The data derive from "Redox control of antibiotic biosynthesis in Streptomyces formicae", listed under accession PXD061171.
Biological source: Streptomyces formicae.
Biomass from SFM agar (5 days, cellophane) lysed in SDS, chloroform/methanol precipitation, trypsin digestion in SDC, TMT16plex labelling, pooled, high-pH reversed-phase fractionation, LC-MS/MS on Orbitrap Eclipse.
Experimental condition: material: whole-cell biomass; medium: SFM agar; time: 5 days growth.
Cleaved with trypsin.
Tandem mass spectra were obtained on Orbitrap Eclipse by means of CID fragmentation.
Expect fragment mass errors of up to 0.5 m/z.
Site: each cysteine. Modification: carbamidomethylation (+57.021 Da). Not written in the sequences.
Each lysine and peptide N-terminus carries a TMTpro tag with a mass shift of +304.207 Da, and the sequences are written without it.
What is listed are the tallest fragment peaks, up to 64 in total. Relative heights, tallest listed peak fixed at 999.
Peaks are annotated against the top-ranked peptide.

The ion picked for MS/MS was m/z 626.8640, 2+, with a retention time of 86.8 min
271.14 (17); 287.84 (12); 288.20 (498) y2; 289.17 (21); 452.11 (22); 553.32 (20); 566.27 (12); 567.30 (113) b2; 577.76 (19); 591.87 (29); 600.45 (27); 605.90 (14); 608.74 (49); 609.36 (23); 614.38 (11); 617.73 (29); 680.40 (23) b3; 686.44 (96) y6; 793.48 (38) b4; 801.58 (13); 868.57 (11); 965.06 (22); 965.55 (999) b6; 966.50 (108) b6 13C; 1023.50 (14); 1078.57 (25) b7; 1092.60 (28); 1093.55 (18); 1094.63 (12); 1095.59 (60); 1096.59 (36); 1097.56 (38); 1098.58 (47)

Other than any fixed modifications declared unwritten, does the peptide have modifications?
Modifications to report: none.

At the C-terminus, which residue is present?
That is arginine (R).

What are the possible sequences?
FDIIGDIR
Estimated probability: 99%

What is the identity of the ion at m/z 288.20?
m/z 288.20 is labelled y2, which refers to the last 2 residues (IR), charge 1+.

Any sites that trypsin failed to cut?
None present.

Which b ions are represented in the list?
b2, b3, b4, b6 and b7.

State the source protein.
4-aminobutyrate aminotransferase (KY5_5831c, A0A291QGL1), residues 362 to 369.